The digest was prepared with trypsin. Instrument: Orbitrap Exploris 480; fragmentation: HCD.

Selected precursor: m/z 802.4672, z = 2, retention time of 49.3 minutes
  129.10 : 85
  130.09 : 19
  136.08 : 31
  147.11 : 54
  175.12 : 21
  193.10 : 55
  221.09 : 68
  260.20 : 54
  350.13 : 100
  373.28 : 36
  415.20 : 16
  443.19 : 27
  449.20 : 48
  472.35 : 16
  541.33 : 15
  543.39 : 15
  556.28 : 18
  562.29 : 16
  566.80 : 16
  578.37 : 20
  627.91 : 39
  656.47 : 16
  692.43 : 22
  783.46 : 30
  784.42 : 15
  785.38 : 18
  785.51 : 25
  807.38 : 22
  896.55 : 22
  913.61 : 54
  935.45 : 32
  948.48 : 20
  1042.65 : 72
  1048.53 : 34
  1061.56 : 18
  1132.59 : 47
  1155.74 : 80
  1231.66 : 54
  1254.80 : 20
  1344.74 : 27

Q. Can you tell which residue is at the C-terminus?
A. The residue is lysine (K).

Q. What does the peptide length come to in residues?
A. Peptide length = 14 residues.

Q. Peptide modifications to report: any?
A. No modifications to list.

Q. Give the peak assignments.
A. y1 +K (147.11), y2 +L (260.20), y3 +L (373.28), y4 +V (472.35), y5 +A (543.39), y6 +L (656.47), y7 +E (785.51), y8 +K (913.61), y9 +E (1042.65), y10 +L (1155.74), y10(2+) (578.37), y11 +V (1254.80), y11(2+) (627.91), y12(2+) +E (692.43), b2 +GY (221.09), b3 +E (350.13), b4 +V (449.20), b5 +L (562.29), b8 +EKE (948.48), b9 +L (1061.56), b10 +A (1132.59), b10(2+) (566.80), b11 +V (1231.66), b12 +L (1344.74), y1-18 (129.10), y1-17 (130.09), a2 (193.10), Imm-Y (136.08)

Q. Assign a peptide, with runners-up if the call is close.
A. GYEVLEKELAVLLK, confident

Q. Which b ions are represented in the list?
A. b2, b3, b4, b5, b8, b9, b10, b11 and b12.

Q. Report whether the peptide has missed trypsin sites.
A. Yes, 1; the enzyme did not cut after K7.